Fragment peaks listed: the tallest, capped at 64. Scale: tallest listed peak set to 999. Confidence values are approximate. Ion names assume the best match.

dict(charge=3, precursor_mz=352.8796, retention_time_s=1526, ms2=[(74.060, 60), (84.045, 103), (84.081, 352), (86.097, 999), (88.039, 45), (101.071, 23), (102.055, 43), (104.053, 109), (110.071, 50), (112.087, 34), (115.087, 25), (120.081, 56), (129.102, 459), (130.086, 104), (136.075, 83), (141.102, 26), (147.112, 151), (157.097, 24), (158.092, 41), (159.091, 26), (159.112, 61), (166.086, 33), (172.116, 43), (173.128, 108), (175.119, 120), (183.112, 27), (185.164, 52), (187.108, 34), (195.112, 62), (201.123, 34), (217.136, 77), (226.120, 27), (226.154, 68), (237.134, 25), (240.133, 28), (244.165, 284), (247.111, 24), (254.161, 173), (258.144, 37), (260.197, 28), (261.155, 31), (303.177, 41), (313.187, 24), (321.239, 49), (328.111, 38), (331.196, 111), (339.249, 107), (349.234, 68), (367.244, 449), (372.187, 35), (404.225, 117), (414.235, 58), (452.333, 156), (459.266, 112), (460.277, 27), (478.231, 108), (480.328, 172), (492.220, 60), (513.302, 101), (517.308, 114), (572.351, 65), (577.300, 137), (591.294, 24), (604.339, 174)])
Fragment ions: y1 = 147.11, y1^2+ = 74.06, y2 = 244.17, y3 = 331.20, y4 = 478.23, y5 = 577.30, b2 = 254.16, b3 = 367.24, b4 = 480.33, y1-H2O = 129.10, y1-NH3 = 130.09, y2-H2O = 226.15, y3-H2O = 313.19, y3-H2O^2+ = 157.10, y4-CH4SO = 414.24, y5-CH4SO = 513.30, b2-NH3 = 237.13, b3-H2O = 349.23, b3-H2O^2+ = 175.12, a3 = 339.25, a4 = 452.33, int. VM[Oxidation] = 247.11, imm. K-NH3 = 84.08, imm. L/I = 86.10, imm. M = 104.05, imm. R-NH3 = 112.09
Best candidate: RPLIVM[Oxidation]SPK
Assignment confidence: 99%
Modified residues: oxidation on M6
Calculated mass: 1055.6161 Da
Cleavages seen: 7 of 8
Protein: oxoglutarate dehydrogenase (succinyl-transferring) (MEDL_47223, A0A8S3TLU8)
Organism: Mytilus edulis
Measured neutral mass: 1055.617 Da

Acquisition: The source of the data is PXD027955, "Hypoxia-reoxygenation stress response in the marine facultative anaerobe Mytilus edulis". The biological source of the sample is Mytilus edulis. The sample: material: digestive gland mitochondria; extract: phosphoprotein enrichment; treatment: hypoxia-reoxygenation (10 min anoxia, 15 min reoxygenation). Proteolysis was carried out with trypsin. The instrument used was Q Exactive.